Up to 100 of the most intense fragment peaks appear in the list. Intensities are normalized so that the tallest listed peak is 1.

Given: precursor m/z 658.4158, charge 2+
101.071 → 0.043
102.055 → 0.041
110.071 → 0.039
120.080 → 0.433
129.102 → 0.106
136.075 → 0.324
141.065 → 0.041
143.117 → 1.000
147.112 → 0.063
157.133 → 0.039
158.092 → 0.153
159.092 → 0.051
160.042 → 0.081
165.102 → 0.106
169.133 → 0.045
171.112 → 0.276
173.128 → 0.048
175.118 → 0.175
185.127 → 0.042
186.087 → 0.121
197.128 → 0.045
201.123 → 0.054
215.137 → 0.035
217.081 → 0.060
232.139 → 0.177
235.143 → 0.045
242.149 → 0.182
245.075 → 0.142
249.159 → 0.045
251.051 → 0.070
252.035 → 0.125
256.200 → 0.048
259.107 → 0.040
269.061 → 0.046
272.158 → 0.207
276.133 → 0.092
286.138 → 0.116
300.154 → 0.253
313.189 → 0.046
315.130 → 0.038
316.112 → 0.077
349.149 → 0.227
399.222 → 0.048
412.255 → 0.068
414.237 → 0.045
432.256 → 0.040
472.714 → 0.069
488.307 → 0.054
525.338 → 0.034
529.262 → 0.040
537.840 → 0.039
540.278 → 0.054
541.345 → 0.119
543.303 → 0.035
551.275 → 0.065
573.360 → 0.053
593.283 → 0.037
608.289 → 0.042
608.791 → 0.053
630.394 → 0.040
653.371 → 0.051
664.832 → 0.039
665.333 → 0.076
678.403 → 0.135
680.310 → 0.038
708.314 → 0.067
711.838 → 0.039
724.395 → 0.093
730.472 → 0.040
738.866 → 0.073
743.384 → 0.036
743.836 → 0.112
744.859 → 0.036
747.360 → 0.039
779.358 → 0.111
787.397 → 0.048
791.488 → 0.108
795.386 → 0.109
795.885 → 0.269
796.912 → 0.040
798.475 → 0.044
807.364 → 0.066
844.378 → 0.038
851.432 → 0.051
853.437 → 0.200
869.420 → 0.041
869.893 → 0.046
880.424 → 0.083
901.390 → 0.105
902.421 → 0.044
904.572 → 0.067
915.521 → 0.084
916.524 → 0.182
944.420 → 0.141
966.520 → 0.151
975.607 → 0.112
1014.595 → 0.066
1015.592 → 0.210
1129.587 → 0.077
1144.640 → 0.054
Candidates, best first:
#1 GIAVAILHPGLVR 0.99
Precursor mass error: +2.6 ppm
Order taken from the database: G1-I2, P9-V12
Explained peaks:
- 110.071: imm H
- 143.117: a(2)
- 158.092: y(1)-NH3
- 171.112: b(2)
- 175.118: y(1)
- 242.149: b(3)
- 412.255: b(5)
- 488.307: y(9)++
- 525.338: b(6)
- 537.840: y(10)++
- 541.345: y(5)
- 573.360: y(11)++
- 678.403: y(6)
- 791.488: y(7)
- 904.572: y(8)
- 975.607: y(9)

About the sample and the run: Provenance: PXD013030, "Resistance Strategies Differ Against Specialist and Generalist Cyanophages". The digesting enzyme was trypsin. Setup: Q Exactive, HCD.